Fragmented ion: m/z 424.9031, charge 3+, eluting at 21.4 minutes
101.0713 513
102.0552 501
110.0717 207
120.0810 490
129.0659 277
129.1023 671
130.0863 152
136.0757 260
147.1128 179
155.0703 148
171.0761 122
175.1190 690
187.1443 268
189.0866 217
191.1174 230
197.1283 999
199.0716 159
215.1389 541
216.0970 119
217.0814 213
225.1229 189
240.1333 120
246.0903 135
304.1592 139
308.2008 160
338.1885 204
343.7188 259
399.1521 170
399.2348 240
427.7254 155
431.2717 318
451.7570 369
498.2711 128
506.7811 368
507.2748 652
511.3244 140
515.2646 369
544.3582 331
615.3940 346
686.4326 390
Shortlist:
1) EIQSEAALQKR (99%)
Calculated mass: 1271.6834 Da | Precursor error: +3.2 ppm | Intensity explained: 54% | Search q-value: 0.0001 | Protein: DUF6827 domain-containing protein (TGGT1_306650, S7UHB8) | Location: 127-137 | Order taken from the database: E1-Q3, S4-E5, Q9-K10
Assigned peaks: 101.0713: Imm-Q, 102.0552: a1+, 175.1190: y1+, 189.0866: SE-CO internal, 199.0716: SE-H2O internal, 215.1389: a2+, 216.0970: QS internal, 217.0814: SE internal, 225.1229: b2-H2O+, 308.2008: y5++, 343.7188: y6++, 399.2348: y7-H2O++, 431.2717: y3+, 451.7570: y8++, 506.7811: y9-H2O++, 507.2748: y9-NH3++, 544.3582: y4+, 615.3940: y5+, 686.4326: y6+

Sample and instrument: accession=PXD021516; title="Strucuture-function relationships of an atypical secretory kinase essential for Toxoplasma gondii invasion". The analysed material came from Toxoplasma gondii GT1. enzyme=trypsin. Acquisition was done on Q Exactive Plus.